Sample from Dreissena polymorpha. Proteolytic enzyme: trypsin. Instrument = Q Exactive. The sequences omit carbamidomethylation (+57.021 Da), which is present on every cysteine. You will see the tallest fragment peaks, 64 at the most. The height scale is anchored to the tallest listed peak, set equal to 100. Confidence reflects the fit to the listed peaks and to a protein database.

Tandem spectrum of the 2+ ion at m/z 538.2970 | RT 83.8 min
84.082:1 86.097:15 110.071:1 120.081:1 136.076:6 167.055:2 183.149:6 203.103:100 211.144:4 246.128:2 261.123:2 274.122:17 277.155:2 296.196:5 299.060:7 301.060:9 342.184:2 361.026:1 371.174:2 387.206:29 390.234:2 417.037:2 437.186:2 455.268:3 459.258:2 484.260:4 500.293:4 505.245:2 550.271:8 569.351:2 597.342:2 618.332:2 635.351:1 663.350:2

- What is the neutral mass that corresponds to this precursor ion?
  1074.579 Da, calculated as (m/z − 1.00728) × 2.

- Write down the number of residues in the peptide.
  It has 9 residues.

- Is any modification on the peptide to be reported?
  No, nothing to report.

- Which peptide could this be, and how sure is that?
  ICLLYPIPS - 0.99

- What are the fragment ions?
  203.103  y2+
387.206  b3+
274.122  b2+
86.097  imm L/I
550.271  int. CLLY
183.149  int. PI-CO
136.076  imm Y
500.293  b4+
211.144  int. PI
261.123  int. YP
663.350  b5+
246.128  a2+
277.155  int. LY